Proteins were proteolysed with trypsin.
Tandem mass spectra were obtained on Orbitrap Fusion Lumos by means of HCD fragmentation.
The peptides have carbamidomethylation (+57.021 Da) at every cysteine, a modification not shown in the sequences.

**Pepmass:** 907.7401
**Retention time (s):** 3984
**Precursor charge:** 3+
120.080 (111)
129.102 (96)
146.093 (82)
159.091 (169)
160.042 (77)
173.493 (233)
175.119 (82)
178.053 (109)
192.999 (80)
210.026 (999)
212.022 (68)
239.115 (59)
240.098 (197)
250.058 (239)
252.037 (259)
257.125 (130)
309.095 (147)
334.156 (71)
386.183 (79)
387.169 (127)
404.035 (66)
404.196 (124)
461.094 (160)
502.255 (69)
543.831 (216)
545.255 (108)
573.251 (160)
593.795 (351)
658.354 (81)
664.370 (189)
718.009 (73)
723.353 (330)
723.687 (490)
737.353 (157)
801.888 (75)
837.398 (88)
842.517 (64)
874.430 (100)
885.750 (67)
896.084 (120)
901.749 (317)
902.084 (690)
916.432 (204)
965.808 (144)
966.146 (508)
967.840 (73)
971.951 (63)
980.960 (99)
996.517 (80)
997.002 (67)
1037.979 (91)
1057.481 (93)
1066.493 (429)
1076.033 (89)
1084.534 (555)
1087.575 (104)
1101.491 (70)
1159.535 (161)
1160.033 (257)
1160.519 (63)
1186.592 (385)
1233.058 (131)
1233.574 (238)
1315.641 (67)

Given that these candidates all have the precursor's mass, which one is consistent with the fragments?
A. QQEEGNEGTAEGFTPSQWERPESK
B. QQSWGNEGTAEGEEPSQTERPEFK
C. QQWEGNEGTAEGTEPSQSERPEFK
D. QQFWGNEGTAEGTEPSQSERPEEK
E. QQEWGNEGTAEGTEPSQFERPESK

Answer: D

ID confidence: confident, 99%
Peak identities:
| m/z | ion |
|---|---|
| 502.255 | y4 |
| 658.354 | y5 |
| 874.430 | y7 |
| 545.255 | y9(2+) |
| 1186.592 | y10 |
| 593.795 | y10(2+) |
| 1315.641 | y11 |
| 737.353 | y13(2+) |
| 801.888 | y14(2+) |
| 837.398 | y15(2+) |
| 916.432 | y17(2+) |
| 980.960 | y18(2+) |
| 1037.979 | y19(2+) |
| 1066.493 | y20(2+) |
| 1159.535 | y21(2+) |
| 1233.058 | y22(2+) |
| 257.125 | b2 |
| 404.196 | b3 |
| 971.951 | y18-H2O(2+) |
| 1057.481 | y20-H2O(2+) |
| 239.115 | b2-H2O |
| 240.098 | b2-NH3 |
| 386.183 | b3-H2O |
| 387.169 | b3-NH3 |
| 573.251 | b4-NH3 |
| 1101.491 | b10-H2O |
| 901.749 | precursor-H2O(3+) |
| 902.084 | precursor-NH3(3+) |
| 120.080 | F immonium |
| 159.091 | W immonium |
| 1160.033 | y21(2+) isotope |